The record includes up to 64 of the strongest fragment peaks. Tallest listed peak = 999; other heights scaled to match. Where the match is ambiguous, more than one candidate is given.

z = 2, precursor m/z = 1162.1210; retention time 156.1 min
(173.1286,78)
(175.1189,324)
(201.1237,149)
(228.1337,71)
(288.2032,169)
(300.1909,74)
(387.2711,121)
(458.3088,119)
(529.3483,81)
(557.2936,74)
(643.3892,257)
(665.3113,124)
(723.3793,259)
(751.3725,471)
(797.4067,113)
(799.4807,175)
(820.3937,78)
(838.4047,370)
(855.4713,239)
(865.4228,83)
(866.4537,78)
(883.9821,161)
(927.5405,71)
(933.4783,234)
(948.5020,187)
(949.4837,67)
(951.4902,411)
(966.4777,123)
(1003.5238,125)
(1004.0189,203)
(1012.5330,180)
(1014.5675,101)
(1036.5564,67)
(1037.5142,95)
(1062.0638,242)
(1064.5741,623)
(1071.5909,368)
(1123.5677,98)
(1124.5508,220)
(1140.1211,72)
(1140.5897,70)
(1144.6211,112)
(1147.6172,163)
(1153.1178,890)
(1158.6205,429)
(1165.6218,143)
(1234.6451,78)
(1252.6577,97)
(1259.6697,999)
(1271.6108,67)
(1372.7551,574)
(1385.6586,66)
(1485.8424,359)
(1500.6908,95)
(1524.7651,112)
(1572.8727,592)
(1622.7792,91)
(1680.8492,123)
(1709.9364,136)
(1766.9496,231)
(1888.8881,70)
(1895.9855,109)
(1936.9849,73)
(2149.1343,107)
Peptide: SLVQEGHSLITSGSQGVNAAVIR (prob. 0.99)
Mods: none
Calculated monoisotopic mass: 2322.2292 Da
Error: -0.7 ppm
Cleavages seen: 20 of 22
Stretches of unproven order: S1-L2, G16-V17
Assignments: [(173.1286, "a2+"), (175.1189, "y1+"), (201.1237, "b2+"), (228.1337, "int VQ"), (288.2032, "y2+"), (300.1909, "b3+"), (387.2711, "y3+"), (458.3088, "y4+"), (529.3483, "y5+"), (557.2936, "b5+"), (643.3892, "y6+"), (723.3793, "a7+"), (751.3725, "b7+"), (799.4807, "y8+"), (820.3937, "b8-H2O+"), (838.4047, "b8+"), (855.4713, "y17++"), (883.9821, "y18++"), (927.5405, "y9+"), (933.4783, "b19++"), (948.5020, "y19++"), (951.4902, "b9+"), (1003.5238, "y20-H2O++"), (1004.0189, "y20-NH3++"), (1012.5330, "y20++"), (1014.5675, "y10+"), (1062.0638, "y21++"), (1064.5741, "b10+"), (1071.5909, "y11+"), (1147.6172, "b11-H2O+"), (1153.1178, "precursor-H2O++"), (1158.6205, "y12+"), (1165.6218, "b11+"), (1234.6451, "b12-H2O+"), (1252.6577, "b12+"), (1259.6697, "y13+"), (1372.7551, "y14+"), (1485.8424, "y15+"), (1524.7651, "b15+"), (1572.8727, "y16+"), (1680.8492, "b17+"), (1709.9364, "y17+"), (1766.9496, "y18+"), (1895.9855, "y19+"), (1936.9849, "b20+"), (2149.1343, "b22+")]

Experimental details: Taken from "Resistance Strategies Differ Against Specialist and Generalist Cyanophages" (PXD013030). Sample conditions: organism: Synechococcus; treatment: cyanophage infection. The digest was prepared with trypsin. The instrument was Q Exactive, and the fragmentation method was HCD.